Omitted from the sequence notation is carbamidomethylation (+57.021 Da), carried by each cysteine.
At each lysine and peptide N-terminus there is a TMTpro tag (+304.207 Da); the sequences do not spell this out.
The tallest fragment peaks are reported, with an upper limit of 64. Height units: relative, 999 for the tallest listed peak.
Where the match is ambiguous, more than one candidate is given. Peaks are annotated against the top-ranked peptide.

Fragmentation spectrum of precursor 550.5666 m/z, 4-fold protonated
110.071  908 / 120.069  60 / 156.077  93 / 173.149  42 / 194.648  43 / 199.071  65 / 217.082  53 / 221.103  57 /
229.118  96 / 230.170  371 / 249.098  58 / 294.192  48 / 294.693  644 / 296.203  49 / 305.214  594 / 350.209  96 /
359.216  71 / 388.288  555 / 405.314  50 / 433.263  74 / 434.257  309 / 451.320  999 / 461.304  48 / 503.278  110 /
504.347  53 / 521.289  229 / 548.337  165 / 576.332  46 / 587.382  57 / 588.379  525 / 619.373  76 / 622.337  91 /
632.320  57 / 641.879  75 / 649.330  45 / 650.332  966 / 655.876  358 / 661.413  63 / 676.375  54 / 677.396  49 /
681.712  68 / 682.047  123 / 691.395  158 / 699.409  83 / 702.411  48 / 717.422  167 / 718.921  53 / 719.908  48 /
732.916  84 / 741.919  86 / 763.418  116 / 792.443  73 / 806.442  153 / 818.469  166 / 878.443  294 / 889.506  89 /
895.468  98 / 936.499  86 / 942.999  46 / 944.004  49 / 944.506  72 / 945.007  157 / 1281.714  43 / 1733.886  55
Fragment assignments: 451.320 (y1) | 588.379 (y2) | 294.693 (y2²⁺) | 717.422 (y3) | 359.216 (y3²⁺) | 818.469 (y4) | 889.506 (y5) | 661.413 (y6²⁺) | 718.921 (y7²⁺) | 434.257 (b1) | 521.289 (b2) | 650.332 (b3) | 763.418 (b4) | 878.443 (b5) | 655.876 (b6²⁺) | 691.395 (b7²⁺) | 741.919 (b8²⁺) | 806.442 (b9²⁺) | 699.409 (y3-H2O) | 350.209 (y3-H2O²⁺) | 503.278 (b2-H2O) | 632.320 (b3-H2O) | 732.916 (b8-H2O²⁺) | 622.337 (a3) | 199.071 (int(SE-H2O)) | 217.082 (int(SE)) | 229.118 (int(ID)) | 504.347 (int(KA)) | 548.337 (int(DK)) | 619.373 (int(DKA)) | 110.071 (immonium H) | 305.214 (tag ion)
Putative peptide: ESEIDKATEHK
Match confidence: very strong, 99%
Alternative assignments: -
PTMs: only the fixed ones
Precursor mass error: +0.4 ppm
Matched intensity: 74%
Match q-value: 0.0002
From protein: Oxysterol-binding protein-related protein 11 (OSBPL11, Q9BXB4)
Species: Homo sapiens
Precursor neutral mass: 2198.237 Da

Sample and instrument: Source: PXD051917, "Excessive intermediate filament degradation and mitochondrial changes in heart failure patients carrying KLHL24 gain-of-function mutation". Material from Homo sapiens was analysed. The enzyme used for digestion was trypsin. Spectra were recorded on Orbitrap Exploris 480 using HCD fragmentation.